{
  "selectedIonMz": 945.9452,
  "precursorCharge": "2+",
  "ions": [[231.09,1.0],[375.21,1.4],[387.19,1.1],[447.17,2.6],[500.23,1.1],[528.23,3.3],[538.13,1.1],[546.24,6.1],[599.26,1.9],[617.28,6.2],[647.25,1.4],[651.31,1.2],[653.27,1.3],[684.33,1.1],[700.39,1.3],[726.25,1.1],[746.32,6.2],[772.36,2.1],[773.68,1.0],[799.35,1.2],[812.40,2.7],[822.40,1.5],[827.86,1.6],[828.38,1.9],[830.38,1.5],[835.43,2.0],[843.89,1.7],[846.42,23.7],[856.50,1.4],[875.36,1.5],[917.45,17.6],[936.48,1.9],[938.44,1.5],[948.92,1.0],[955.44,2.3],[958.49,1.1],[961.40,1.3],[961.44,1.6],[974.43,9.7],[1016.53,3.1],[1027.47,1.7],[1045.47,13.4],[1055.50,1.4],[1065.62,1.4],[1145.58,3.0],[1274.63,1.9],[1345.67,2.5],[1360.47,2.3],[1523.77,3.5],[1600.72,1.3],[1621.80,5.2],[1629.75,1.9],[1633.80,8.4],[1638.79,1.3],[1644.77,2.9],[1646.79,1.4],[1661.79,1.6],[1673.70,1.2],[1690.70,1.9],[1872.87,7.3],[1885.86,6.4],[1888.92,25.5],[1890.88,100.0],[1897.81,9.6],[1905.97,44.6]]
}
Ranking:
* TESEVAEEVAPTEGSEVK (confidence 0.90)
Mods: none
Formula: C78H127N19O35
Calculated monoisotopic mass: 1889.8742 Da
Error: +0.9 ppm
Matched intensity: 55%
Cleavages seen: 7 of 17
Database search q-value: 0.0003
Protein match: Sal-like protein 3 (Sall3, Q62255)
Species: Mus musculus
Residues the ladder does not order: T1-E4, P11-K18
Matched peaks: 846.42 y8, 917.45 y9, 1016.53 y10, 1145.58 y11, 1274.63 y12, 1345.67 y13, 447.17 b4, 546.24 b5, 617.28 b6, 746.32 b7, 875.36 b8, 974.43 b9, 1045.47 b10, 822.40 y16-17^2+, 528.23 b5-18, 599.26 b6-18, 1027.47 b10-18, 1890.88 precursor, 387.19 SEVA internal

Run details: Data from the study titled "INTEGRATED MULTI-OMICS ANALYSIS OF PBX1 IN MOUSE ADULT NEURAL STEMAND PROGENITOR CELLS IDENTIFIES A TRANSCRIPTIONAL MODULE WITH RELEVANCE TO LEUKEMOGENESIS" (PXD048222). Sample organism: Mus musculus. The digest was prepared with trypsin. Instrument | timsTOF Pro 2. Fragment m/z values are singly charged equivalents where a charge could be assigned, and as recorded otherwise.